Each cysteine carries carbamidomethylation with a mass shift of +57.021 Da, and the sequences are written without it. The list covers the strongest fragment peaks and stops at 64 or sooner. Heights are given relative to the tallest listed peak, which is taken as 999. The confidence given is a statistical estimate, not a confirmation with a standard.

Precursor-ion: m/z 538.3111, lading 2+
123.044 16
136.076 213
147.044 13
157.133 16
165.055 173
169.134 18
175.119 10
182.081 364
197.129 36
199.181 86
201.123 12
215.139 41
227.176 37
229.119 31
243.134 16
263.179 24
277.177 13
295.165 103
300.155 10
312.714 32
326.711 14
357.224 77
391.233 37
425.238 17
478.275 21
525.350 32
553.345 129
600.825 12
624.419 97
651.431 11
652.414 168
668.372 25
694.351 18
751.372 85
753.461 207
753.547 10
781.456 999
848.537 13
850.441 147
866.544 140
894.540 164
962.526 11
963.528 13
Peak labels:
mz,ion
182.081,y1 +Y
295.165,y2 +L
962.526,y8
201.123,b2 +LS
357.224,b3 +R
553.345,b5 +PV
277.177,b5^2
652.414,b6 +V
326.711,b6^2
781.456,b7 +E
391.233,b7^2
894.540,b8 +L
525.350,a5
624.419,a6
753.461,a7
866.544,a8
169.134,internal-PV-28
197.129,internal-PV
215.139,internal-EL-28
229.119,internal-VE
243.134,internal-EL
425.238,internal-PVVE
136.076,Imm-Y
963.528,y8 M+1
Leading candidate: LSRPVVELY (prob. 99%)
Formula: C50H82N12O14; Monoisotopic mass: 1074.6073 Da; Explained intensity: 80%; Bond coverage: 7 of 8; Peptide ends: one end was not made by the enzyme; Residues the ladder does not order: P4-V5

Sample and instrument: Proteins were digested with trypsin. The instrument in this experiment was Orbitrap Exploris 480; ions were fragmented by HCD.